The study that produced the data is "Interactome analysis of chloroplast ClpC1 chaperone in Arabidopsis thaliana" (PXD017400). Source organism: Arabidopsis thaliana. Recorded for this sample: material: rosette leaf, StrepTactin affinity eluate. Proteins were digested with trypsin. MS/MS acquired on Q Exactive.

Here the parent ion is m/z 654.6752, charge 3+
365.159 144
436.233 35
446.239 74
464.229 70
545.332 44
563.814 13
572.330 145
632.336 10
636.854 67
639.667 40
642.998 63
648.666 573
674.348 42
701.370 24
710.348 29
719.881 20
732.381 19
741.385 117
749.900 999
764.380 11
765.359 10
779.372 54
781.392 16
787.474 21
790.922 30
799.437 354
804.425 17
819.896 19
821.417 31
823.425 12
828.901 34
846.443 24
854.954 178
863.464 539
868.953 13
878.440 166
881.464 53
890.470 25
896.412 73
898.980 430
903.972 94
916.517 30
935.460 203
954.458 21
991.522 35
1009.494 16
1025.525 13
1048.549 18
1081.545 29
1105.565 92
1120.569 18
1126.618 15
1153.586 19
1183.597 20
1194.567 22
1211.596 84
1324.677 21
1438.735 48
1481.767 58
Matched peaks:
mz,ion
787.47,y6
916.52,y7
572.33,y9++
636.85,y10++
701.37,y11++
749.90,y12++
799.44,y13++
863.46,y14++
898.98,y15++
365.16,b3
464.23,b4
1126.62,y9-NH3
563.81,y9-NH3++
1481.77,y12-NH3
741.39,y12-NH3++
790.92,y13-NH3++
854.95,y14-NH3++
890.47,y15-NH3++
764.38,b13-H2O++
828.90,b14-H2O++
436.23,a4
648.67,precursor-H2O+++
Putative IDs:
* [Formyl]-HAQVPEEARELEKELR (confidence 80%)